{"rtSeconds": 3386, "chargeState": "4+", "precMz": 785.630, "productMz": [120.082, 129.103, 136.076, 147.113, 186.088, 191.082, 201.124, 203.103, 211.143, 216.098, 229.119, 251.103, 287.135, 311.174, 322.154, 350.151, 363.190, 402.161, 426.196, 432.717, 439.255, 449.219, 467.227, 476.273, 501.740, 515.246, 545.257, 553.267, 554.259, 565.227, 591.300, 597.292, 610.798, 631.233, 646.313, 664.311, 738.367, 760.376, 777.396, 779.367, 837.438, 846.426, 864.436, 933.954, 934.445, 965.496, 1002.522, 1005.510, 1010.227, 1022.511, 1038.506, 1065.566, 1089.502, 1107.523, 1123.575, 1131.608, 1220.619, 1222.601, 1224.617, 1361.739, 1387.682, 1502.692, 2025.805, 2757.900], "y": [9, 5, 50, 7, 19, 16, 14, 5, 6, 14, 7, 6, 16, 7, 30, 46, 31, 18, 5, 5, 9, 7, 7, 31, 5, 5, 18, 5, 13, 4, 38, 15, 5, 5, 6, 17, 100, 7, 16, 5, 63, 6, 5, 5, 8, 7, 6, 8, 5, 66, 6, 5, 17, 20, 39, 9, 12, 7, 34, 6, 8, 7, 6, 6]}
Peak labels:
ion	m/z
y1	147.113
y3	363.190
y4	476.273
y5	591.300
y6	738.367
y7	837.438
y8	965.496
y9	1022.511
y10	1123.575
y11	1224.617
y12	1387.682
y13	1502.692
b2	350.151
b3	449.219
b5	664.311
b6	777.396
b7	864.436
y1-H2O	129.103
b4-H2O	545.257
b6-NH3	760.376
b7-H2O	846.426
b8-NH3	934.445
b10-H2O	1107.523
a2	322.154
internal NA	186.088
internal LS	201.124
internal TT	203.103
internal NT	216.098
internal DL	229.119
internal TNA	287.135
internal TNAD	402.161
imm. F	120.082
imm. Y	136.076
Likeliest peptide: YWVNTLSSSSLLTNADYTTGQVFDLSEK [near certain]
Modified residues: none
Formula: C140H211N33O49
Theoretical neutral mass: 3138.5033 Da
Share of listed intensity explained: 77%
Protein's organism: Homo sapiens
Observed mass: 3138.491 Da

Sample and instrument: Derived from Homo sapiens. Enzyme used for proteolysis: trypsin. How were the ions fragmented? By HCD.